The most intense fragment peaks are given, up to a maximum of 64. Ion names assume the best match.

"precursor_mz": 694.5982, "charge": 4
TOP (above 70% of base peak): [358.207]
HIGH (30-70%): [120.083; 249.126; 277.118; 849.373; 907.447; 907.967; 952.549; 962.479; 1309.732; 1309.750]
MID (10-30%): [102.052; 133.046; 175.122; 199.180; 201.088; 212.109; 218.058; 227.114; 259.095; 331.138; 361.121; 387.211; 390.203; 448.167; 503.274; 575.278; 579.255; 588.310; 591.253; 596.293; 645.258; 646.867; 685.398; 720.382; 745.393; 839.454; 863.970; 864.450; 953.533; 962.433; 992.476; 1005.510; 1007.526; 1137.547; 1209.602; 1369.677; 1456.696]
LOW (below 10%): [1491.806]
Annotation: 358.207 = y3 +PNK | 1309.750 = y12 | 907.447 = y17(2+) | 277.118 = b2 +FE | 390.203 = b3 +L | 849.373 = b7 | 962.479 = b8 +L | 1209.602 = b22(2+) | 646.867 = y12-NH3(2+) | 1491.806 = y14-H2O | 249.126 = a2 | 120.083 = Imm-F
Potential peptides:
- FELLGC[Carbamidomethyl]ELSGC[Carbamidomethyl]AEPLGLKDNTIPNK | 0.90
Formula: C120H195N31O40S2
Monoisotopic mass: 2774.3619 Da
Precursor mass error: +0.6 ppm
Explained intensity: 39%
Bond coverage: 6 of 24
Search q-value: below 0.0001

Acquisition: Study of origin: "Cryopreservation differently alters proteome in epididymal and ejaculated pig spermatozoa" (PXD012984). The specimen is from Sus scrofa domesticus. Sample conditions: material: spermatozoa. The protein sample was treated with trypsin for digestion. Mass spectrometer: TripleTOF 5600.